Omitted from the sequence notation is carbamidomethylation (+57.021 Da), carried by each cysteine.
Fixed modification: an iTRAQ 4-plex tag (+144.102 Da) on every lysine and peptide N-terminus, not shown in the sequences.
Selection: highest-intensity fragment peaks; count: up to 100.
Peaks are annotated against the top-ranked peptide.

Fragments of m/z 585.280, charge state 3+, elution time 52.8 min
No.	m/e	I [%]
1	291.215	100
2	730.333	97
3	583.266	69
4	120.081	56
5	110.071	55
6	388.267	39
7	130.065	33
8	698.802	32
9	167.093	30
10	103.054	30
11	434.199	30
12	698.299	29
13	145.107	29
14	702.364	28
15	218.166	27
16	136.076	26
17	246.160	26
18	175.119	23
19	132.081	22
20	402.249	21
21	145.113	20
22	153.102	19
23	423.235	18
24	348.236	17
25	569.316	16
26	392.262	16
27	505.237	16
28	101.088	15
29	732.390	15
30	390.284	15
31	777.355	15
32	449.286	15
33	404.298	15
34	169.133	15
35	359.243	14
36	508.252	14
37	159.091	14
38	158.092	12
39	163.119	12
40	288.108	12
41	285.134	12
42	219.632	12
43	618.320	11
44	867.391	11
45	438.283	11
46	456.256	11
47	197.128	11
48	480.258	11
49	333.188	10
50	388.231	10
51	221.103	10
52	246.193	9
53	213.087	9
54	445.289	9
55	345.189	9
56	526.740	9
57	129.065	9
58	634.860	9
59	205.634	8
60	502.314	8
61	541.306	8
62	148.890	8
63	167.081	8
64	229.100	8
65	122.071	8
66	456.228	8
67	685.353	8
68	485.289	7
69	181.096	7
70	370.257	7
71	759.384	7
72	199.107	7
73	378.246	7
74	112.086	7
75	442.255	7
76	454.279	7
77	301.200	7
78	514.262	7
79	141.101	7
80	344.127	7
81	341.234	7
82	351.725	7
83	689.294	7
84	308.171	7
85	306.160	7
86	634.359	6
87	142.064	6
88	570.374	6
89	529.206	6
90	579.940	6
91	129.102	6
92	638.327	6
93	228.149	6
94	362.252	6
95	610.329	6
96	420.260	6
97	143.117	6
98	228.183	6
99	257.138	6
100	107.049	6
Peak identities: {"y5": 730.333, "y4": 583.266, "imm(F)": 120.081, "imm(H)": 110.071, "y11++ M+1": 698.802, "y6++": 434.199, "y11++": 698.299, "b5": 702.364, "y1": 175.119, "y3": 423.235, "b2": 359.243, "y1-NH3": 158.092, "y6": 867.391, "b3-H2O": 438.283, "y8++": 526.740, "b6": 759.384, "imm(R-NH3)": 112.086, "int(PMD)": 344.127, "b2-H2O": 341.234, "y11-H2O++": 689.294, "int(PMDGQ)": 529.206}
Suggested sequence: TIPMDGQHFCFTR
Confidence: secure
Other candidates: none close
PTMs: only the fixed ones
Formula: C74[13C]3H116N21[15N]O21S2
Matched intensity: 34%
Cleavages seen: 8 of 12
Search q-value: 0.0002
Protein: Aldehyde dehydrogenase X, mitochondrial (ALDH1B1, P30837)

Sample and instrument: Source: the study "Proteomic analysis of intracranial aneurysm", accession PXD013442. The sample comes from Homo sapiens. Experimental condition: material: brain vessel tissue; groups in itraq mix: control and three intracranial aneurysm subgroups (pooled). The protease here was trypsin. Spectra were recorded on LTQ Orbitrap using HCD fragmentation.